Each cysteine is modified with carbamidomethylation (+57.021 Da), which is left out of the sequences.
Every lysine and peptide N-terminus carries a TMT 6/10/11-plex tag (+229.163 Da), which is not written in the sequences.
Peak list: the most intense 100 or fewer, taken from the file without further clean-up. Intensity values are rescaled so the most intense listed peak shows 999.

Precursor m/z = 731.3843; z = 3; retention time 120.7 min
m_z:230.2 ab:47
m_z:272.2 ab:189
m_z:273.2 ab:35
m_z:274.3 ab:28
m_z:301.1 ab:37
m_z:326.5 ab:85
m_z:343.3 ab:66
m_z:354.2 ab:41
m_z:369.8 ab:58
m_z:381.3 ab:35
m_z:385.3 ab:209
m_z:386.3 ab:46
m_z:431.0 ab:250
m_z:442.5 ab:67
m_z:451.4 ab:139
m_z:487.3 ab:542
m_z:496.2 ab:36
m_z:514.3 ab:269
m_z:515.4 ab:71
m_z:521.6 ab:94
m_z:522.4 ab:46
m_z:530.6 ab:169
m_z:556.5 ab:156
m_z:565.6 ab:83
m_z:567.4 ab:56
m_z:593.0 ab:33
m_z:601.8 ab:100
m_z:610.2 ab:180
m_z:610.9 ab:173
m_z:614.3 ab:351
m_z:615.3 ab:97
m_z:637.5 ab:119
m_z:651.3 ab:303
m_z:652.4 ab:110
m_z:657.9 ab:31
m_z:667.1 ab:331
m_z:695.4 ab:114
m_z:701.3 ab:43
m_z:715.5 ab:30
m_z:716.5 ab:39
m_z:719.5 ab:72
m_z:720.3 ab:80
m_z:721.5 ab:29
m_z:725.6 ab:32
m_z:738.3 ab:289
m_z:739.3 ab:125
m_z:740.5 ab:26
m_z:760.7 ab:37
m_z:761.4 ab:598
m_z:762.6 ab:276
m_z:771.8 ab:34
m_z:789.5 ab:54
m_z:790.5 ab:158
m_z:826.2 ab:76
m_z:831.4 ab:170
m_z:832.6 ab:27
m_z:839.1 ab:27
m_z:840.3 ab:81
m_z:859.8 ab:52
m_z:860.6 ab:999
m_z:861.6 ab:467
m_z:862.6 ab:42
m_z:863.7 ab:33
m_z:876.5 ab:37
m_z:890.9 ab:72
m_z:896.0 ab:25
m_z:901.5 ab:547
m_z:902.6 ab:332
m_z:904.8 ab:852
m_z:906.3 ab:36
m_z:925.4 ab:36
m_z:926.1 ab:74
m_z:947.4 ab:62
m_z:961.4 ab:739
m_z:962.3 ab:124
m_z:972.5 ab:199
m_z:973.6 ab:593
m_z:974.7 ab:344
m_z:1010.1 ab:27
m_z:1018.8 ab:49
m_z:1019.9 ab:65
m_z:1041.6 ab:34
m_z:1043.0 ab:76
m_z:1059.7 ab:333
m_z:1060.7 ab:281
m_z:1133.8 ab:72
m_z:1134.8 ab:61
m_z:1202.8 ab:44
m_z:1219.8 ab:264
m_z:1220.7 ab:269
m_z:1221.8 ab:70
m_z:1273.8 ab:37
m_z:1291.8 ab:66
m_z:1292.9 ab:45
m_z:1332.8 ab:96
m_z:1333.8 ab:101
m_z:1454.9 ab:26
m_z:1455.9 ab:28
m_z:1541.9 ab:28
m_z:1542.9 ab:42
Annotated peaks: y2 +PR at 272.2 | y3 +L at 385.3 | y4 +E at 514.3 | y5 +H at 651.3 | y5(2+) at 326.5 | y6 +S at 738.3 | y6(2+) at 369.8 | y7 +Y at 901.5 | y7(2+) at 451.4 | y8 +A at 972.5 | y9 +S at 1059.7 | y9(2+) at 530.6 | y10(2+) +C at 610.2 | y11 +L at 1332.8 | y11(2+) at 667.1 | y12(2+) +V at 716.5 | y14(3+) +DF at 565.6 | y16(2+) +VG at 925.4 | b1 +I at 343.3 | b4 +VGD at 614.3 | b5 +F at 761.4 | b6 +V at 860.6 | b6(2+) at 431.0 | b7 +L at 973.6 | b8 +C at 1133.8 | b8(2+) at 567.4 | b9 +S at 1220.7 | b10 +A at 1291.8 | b11 +Y at 1454.9 | b12 +S at 1541.9 | b13(2+) +H at 840.3 | b14(2+) +E at 904.8 | b15(2+) +L at 961.4 | y6-H2O at 720.3 | b10-H2O(2+) at 637.5 | y3 M+1 at 386.3 | y4 M+1 at 515.4 | b4 M+1 at 615.3 | y5 M+1 at 652.4 | y6-H2O M+1 at 721.5 | y6 M+1 at 739.3 | b5 M+1 at 762.6 | b6 M+1 at 861.6 | y7 M+1 at 902.6 | b7 M+1 at 974.7 | y9 M+1 at 1060.7 | b8 M+1 at 1134.8 | b9 M+1 at 1221.8 | b10 M+1 at 1292.9 | b11 M+1 at 1455.9
Peptide call: IVGDFVLCSAYSHELPR, 99%
Mass error: +0.5 ppm; Bond coverage: 14 of 16; Protein's organism: Paratrimastix pyriformis; Observed mass: 2191.131 Da

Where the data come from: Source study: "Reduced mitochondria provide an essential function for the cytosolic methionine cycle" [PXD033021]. The sample analysed here came from Paratrimastix pyriformis. Sample conditions: material: cells; tmt channels: differential centrifugation subcellular fractions (LOPIT). Proteins were cut into peptides with trypsin. The mass spectrometer used was Orbitrap Fusion, with CID as the fragmentation method. Fragment masses are of low resolution, good to about 0.5 m/z.